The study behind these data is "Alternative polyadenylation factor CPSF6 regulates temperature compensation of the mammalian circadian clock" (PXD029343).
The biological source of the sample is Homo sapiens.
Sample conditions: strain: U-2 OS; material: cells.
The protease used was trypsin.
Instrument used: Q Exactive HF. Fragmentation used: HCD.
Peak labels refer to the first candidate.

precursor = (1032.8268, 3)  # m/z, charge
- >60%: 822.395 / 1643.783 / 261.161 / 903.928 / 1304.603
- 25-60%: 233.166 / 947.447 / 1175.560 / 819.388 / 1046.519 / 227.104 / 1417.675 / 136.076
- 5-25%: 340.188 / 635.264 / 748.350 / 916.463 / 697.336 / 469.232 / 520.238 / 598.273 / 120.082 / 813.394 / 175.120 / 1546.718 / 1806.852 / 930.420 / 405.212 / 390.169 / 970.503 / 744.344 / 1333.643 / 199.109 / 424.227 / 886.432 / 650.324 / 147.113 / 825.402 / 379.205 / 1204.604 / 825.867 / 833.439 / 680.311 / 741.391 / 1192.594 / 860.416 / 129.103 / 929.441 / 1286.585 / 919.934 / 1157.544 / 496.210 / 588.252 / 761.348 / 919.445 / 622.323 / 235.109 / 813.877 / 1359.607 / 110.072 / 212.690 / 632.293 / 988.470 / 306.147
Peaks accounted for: 147.113 is y1 +K, 741.391 is y7, 970.503 is y9 +TQ, 1204.604 is y11 +SF, 1333.643 is y12 +E, 235.109 is b2 +AY, 306.147 is b3 +A, 588.252 is b11(2+), 1359.607 is b13 +LA, 680.311 is b13(2+), 744.344 is b14(2+) +Q, 825.867 is b15(2+) +Y, 129.103 is y1-H2O, 860.416 is y15-H2O(2+), 110.072 is H immonium, 120.082 is F immonium, 136.076 is Y immonium
Best match: AYAANSHQGQM[Oxidation]LAQYIESFTQGSIEAHK 0.90
Calculated mass: 3095.4407 Da | Share of listed intensity explained: 13% | Bonds covered: 11 of 27 | From protein: Dipeptidyl peptidase 3 (DPP3, Q9NY33) | Position in protein: 267-294 | Taxon: Homo sapiens